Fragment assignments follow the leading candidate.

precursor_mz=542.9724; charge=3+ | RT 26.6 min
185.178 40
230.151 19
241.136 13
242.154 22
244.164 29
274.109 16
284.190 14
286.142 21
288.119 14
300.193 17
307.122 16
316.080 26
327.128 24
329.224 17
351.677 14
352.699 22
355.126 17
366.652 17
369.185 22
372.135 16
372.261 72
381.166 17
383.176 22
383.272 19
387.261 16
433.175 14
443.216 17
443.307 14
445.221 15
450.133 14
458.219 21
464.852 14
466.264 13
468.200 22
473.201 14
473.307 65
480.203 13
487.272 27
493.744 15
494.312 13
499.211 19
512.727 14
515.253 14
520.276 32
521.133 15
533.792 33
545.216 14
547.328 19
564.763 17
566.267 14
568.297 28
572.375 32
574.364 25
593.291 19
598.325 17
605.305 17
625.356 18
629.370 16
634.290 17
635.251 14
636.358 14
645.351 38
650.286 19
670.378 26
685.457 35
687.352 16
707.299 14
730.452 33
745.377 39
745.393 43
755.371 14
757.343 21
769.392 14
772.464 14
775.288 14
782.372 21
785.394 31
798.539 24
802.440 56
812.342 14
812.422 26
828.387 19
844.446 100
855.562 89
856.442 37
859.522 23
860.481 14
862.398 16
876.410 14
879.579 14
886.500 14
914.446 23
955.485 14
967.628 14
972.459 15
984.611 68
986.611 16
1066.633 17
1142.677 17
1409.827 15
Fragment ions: 244.164: y2, 372.261: y3, 473.307: y4, 572.375: y5, 685.457: y6, 798.539: y7, 855.562: y8, 984.611: y9, 1142.677: y11, 636.358: y12^2, 468.200: b5-NH3, 812.342: b9-NH3, 288.119: internal ESA
First choice: NIAGESAEGLLVTKPK, near certain, 99%
Mods: none
Formula: C71H123N19O24
Monoisotopic mass: 1625.8988 Da
Error: -2.1 ppm
Intensity explained: 22%
Bonds covered: 10 of 15
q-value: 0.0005
Neutral mass: 1625.895 Da
Cleavage: one end was not made by the enzyme
Order not shown by the fragments: N1-G4, S6-A7, P15-K16

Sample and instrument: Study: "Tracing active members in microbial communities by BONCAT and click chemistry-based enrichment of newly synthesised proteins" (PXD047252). The study's record names Saccharomyces cerevisiae and Escherichia coli str. K-12 substr. W3110. Sample details: extract: newly synthesised protein eluate (amino acid-blocked streptavidin beads). Protein digestion was performed with trypsin. Instrument = Bruker Daltonics timsTOF series.